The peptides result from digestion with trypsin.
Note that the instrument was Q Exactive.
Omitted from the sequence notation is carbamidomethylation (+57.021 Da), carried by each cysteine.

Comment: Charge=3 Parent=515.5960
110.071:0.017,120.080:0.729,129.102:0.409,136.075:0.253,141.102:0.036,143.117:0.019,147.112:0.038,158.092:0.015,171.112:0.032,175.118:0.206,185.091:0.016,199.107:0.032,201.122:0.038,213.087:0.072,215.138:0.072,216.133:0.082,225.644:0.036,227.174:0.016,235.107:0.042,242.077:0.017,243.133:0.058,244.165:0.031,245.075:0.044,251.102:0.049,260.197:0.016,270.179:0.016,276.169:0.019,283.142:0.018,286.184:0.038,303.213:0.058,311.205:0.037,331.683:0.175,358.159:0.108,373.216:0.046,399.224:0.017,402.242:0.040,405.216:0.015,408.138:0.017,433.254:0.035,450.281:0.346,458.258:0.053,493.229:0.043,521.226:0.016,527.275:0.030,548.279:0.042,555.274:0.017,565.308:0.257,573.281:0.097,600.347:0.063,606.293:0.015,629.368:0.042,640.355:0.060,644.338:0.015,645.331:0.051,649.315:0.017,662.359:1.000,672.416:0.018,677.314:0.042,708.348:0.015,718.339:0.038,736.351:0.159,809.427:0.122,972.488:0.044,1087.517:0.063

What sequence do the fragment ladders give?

Neutral mass 1543.766 Da (precursor m/z 515.5960, 3+).

The y ladder begins at 19.018 (water plus a proton) and is read from the C-terminus:
y1 175.118: +156.100 = R
y2 303.213: +128.095 = K
y3 450.281: +147.068 = F
y4 565.308: +115.027 = D
y5 662.359: +97.051 = P
y6 809.427: +147.068 = F
y7 972.488: +163.061 = Y
y8 1087.517: +115.029 = D
MH+ minus the last y ion: 457.26 = unidentified residues

Starting from a proton (1.007), the b series reads from the N-terminus:
b2 216.133: +215.126 = possibly K + S (order not shown)
b4 458.258: +242.125 = possibly E + L/I, or K + N (order not shown)
b5 573.281: +115.023 = D
b6 736.351: +163.070 = Y

These steps get as far as <215.126><242.125>DYFPDFKR, leaving the gaps open.

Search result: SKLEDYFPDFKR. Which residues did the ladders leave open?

- SK: calculated 215.127, observed 215.126
- LE: calculated 242.127, observed 242.125
Total: 1543.767 Da calculated, 1543.766 Da from the precursor.

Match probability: 0.95
Peak labels: 662.359 (y5), 120.080 (imm F), 450.281 (y3), 565.308 (y4), 136.075 (imm Y), 175.118 (y1), 331.683 (y5^2+), 736.351 (b6), 809.427 (y6), 358.159 (int(LED)), 573.281 (b5), 216.133 (b2), 215.138 (int(LE-CO)), 213.087 (int(PD)), 1087.517 (y8), 243.133 (int(LE)), 303.213 (y2), 458.258 (b4), 645.331 (y5-NH3), 972.488 (y7), 245.075 (int(ED)), 677.314 (b11-NH3^2+), 548.279 (y4-NH3), 718.339 (b6-H2O), 286.184 (y2-NH3), 311.205 (b3-H2O), 225.644 (y3^2+), 433.254 (y3-NH3), 199.107 (b2-NH3), 276.169 (int(FK)), 408.138 (int(EDY)), 555.274 (b5-H2O), 521.226 (int(LEDY)), 185.091 (int(PD-CO)), 158.092 (y1-NH3), 405.216 (y6^2+)